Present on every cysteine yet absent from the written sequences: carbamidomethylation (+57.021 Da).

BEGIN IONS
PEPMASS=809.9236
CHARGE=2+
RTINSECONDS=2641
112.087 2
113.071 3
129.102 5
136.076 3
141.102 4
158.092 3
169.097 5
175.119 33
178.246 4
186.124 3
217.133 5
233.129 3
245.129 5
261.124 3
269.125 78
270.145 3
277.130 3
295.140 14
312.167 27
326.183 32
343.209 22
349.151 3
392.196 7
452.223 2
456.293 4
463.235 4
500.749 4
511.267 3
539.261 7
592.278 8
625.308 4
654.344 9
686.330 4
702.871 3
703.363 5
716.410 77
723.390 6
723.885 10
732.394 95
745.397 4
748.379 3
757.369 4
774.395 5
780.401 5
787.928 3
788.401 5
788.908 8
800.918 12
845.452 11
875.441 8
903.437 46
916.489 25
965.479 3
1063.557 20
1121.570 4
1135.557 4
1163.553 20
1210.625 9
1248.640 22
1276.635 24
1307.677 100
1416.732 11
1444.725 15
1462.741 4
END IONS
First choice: [+26.0157]-ERPFFAEPYIPAR (likely)
Fragment annotation: y11 (1307.677), y12 2+ (732.394), y6 (716.410), b7 (903.437), y1 (175.119), y3-NH3 (326.183), b2 (312.167), y8 (916.489), b10 (1276.635), y3 (343.209), a10 (1248.640), y9 (1063.557), b9 (1163.553), b12 (1444.725), b2-NH3 (295.140), parent-H2O 2+ (800.918), y7 (845.452), a12 (1416.732), y12-NH3 2+ (723.885), y10 (1210.625), y11 2+ (654.344), a7 (875.441), int. PFFAE (592.278), b4-NH3 (539.261), b3-NH3 (392.196), y12-H2O 2+ (723.390), int. PF (245.129), int. PF-CO (217.133), b5 (703.363), int. PA (169.097), b6 (774.395), a9 (1135.557), b8 2+ (500.749), int. PA-CO (141.102), b5-NH3 (686.330), y4 (456.293), b6-NH3 (757.369), int. PFFA (463.235), immonium Y (136.076), int. PY-CO (233.129), y1-NH3 (158.092), int. PY (261.124), immonium R-NH3 (112.087), b7 2+ (452.223)

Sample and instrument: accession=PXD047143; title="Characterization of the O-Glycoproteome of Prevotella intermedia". The sample was prepared from Prevotella intermedia ATCC 25611 = DSM 20706. Sample conditions: strain: ATCC 25611. For digestion, trypsin was used. The measurements were made on Orbitrap Fusion Lumos.